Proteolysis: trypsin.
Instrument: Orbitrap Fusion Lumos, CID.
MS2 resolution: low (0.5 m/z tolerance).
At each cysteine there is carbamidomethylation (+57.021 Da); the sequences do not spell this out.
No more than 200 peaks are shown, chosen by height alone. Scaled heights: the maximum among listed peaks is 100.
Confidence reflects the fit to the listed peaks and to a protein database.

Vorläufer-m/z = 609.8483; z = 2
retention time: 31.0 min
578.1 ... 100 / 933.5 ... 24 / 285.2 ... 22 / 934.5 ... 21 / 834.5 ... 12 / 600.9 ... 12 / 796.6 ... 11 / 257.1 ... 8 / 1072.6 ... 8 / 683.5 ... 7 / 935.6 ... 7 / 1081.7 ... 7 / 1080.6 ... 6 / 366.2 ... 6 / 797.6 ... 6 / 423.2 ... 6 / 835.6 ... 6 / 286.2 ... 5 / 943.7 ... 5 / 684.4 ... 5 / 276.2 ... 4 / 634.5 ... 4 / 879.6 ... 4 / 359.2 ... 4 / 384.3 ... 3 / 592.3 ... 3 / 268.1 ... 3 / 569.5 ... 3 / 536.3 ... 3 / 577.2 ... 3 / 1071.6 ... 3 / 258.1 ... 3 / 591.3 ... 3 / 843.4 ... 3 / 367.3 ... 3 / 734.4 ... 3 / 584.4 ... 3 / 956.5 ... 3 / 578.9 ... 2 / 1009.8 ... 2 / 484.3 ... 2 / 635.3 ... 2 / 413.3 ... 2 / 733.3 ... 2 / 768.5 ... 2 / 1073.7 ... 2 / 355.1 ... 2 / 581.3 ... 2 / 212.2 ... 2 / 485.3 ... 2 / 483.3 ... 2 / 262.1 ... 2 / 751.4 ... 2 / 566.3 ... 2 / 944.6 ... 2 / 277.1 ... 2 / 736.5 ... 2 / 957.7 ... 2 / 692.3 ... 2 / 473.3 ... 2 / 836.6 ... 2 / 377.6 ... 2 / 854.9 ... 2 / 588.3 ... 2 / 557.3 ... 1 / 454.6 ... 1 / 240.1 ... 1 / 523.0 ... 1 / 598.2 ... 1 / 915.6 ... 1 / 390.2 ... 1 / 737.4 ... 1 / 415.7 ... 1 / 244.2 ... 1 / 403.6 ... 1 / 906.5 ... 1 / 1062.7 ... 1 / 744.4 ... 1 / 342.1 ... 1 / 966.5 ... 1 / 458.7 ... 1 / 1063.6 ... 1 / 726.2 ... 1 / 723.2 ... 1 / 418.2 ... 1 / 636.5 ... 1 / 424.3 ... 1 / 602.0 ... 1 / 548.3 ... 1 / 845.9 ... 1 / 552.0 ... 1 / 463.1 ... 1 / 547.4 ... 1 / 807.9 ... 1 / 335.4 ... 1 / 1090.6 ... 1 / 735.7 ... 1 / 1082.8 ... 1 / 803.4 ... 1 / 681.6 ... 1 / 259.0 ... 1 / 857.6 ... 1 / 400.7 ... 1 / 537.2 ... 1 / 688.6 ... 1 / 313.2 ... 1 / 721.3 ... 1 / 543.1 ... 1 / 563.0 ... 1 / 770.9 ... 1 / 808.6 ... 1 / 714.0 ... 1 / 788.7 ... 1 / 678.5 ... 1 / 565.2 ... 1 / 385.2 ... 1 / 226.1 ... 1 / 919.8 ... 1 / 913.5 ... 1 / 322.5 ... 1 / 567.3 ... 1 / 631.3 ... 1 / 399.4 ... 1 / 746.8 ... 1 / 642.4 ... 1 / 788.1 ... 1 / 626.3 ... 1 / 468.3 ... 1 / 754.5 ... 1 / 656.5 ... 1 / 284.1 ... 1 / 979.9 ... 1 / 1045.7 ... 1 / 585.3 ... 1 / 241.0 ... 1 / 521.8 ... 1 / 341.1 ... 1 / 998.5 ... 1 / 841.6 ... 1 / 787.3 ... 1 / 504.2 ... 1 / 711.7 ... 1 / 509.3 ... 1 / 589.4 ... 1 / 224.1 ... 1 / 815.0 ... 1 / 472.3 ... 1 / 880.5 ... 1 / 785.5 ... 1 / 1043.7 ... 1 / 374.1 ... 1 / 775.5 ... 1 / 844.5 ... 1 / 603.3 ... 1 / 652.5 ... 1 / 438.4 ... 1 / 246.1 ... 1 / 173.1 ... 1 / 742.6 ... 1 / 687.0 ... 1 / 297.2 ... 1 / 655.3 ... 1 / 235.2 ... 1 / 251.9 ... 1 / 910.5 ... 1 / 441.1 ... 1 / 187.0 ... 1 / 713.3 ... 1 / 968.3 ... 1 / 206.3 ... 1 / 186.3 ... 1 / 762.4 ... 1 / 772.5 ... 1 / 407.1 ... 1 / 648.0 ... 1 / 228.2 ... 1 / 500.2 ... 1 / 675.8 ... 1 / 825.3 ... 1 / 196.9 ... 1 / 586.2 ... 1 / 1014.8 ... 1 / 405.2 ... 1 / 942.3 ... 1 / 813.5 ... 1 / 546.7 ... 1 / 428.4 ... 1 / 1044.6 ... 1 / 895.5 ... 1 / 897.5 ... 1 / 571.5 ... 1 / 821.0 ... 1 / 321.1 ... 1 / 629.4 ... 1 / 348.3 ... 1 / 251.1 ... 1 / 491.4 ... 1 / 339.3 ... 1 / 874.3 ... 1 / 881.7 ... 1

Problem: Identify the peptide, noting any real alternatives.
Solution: RGVGLTVLM(ox)EK (confident, 99%)

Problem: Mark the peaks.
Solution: [(285.2, "a3"), (600.9, "precursor-H2O 2+"), (796.6, "b8"), (1072.6, "b10"), (683.5, "b7"), (797.6, "b8 13C"), (423.2, "y3"), (943.7, "b9"), (276.2, "y2"), (536.3, "y4"), (584.4, "b6"), (1073.7, "b10 13C"), (483.3, "b5"), (944.6, "b9 13C"), (424.3, "y3 13C"), (537.2, "y4 13C"), (585.3, "b6 13C")]